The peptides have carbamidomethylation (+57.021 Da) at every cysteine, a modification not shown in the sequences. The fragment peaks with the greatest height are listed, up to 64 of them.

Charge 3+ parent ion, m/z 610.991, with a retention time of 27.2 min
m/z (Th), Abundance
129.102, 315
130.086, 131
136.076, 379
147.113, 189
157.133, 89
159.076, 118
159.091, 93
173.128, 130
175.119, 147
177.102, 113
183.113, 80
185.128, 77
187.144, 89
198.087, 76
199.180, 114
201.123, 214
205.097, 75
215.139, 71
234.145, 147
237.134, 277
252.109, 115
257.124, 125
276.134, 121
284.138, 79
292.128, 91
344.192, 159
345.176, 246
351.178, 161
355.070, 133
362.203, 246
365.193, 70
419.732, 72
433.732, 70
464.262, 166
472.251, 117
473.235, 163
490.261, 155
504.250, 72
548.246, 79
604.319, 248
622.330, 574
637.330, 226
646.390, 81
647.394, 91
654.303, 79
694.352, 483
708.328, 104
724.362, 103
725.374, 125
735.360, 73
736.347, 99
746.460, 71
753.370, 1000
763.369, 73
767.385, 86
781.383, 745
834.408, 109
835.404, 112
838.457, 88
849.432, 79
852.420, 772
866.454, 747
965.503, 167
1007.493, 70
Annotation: y1-18 (129.102) | y1-17 (130.086) | y1 (147.113) | int(IA-28) (157.133) | int(SA) (159.076) | int(LS-28) (173.128) | int(GF-28) (177.102) | int(LS-18) (183.113) | int(IA) (185.128) | int(LS) (201.123) | int(GF) (205.097) | y2 (234.145) | b2 (237.134) | int(HN) (252.109) | int(QQ) (257.124) | int(FQ) (276.134) | int(SGF) (292.128) | y3-18 (344.192) | y3-17 (345.176) | b3 (351.178) | y3 (362.203) | int(HNL) (365.193) | b8(2+) (433.732) | b4 (464.262) | y4-18 (472.251) | y4-17 (473.235) | y4 (490.261) | b6-18 (604.319) | b6 (622.330) | y5 (637.330) | y6 (694.352) | a7 (725.374) | b7-18 (735.360) | b7-17 (736.347) | b7 (753.370) | y7-18 (763.369) | y7 (781.383) | y8-18 (834.408) | y8-18+i (835.404) | a8 (838.457) | b8-17 (849.432) | y8 (852.420) | b8 (866.454) | y9 (965.503)
First choice: VHNLSAMLIASGFQQSK (confidence 99%)
Elemental formula: C80H131N23O24S
Bonds covered: 14 of 16
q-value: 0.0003
Measured neutral mass: 1829.951 Da

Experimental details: Peptides were generated by digestion with trypsin. The fragmentation method was HCD, and the measurements were made on Q Exactive.